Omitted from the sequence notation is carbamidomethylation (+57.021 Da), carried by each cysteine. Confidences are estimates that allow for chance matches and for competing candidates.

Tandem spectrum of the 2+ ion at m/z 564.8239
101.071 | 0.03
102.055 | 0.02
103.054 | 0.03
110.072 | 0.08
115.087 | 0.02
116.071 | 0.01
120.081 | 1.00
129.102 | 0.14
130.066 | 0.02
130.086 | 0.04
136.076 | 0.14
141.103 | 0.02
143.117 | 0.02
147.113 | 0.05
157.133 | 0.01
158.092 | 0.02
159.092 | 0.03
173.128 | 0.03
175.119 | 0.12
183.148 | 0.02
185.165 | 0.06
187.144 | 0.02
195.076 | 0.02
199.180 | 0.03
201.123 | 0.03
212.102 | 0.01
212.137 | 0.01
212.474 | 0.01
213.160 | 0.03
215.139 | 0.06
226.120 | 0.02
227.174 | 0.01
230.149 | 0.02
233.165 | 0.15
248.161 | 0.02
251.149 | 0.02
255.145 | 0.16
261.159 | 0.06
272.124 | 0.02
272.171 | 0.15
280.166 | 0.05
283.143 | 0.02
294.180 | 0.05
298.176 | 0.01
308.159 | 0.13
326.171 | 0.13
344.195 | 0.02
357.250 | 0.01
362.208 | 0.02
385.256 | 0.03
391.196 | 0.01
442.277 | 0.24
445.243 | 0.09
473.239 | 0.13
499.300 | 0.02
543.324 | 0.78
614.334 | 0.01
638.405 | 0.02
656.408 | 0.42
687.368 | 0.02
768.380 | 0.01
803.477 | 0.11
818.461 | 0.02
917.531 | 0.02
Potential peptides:
1. [-17.0265]-QTLFITGLPR - 99%
Mods: cyclisation to pyroglutamate on the N-terminus
Calculated mass: 1127.6339 Da
Precursor mass error: -0.6 ppm
Backbone bonds with an ion: 7 of 9
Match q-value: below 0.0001
Neutral mass: 1127.633 Da
Identified fragments: 101.071 [imm(Q)], 120.081 [imm(F)], 158.092 [y1-NH3], 175.119 [y1], 187.144 [internal TL-CO], 195.076 [b2-H2O], 215.139 [internal TL], 233.165 [internal LF-CO], 255.145 [y2-NH3], 261.159 [internal LF], 272.171 [y2], 298.176 [a3], 308.159 [b3-H2O], 326.171 [b3], 344.195 [internal TLF-H2O], 362.208 [internal TLF], 385.256 [y3], 442.277 [y4], 445.243 [a4], 473.239 [b4], 543.324 [y5], 656.408 [y6], 687.368 [b6], 803.477 [y7]

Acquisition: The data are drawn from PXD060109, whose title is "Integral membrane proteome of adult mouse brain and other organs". Sample from Mus musculus. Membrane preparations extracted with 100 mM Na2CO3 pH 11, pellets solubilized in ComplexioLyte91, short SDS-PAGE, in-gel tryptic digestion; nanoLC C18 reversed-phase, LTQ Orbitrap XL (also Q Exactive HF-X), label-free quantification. Sample conditions: genotype: wild type; material: lung; extract: integral membrane fraction (carbonate-extracted); time: adult. The peptides result from digestion with trypsin.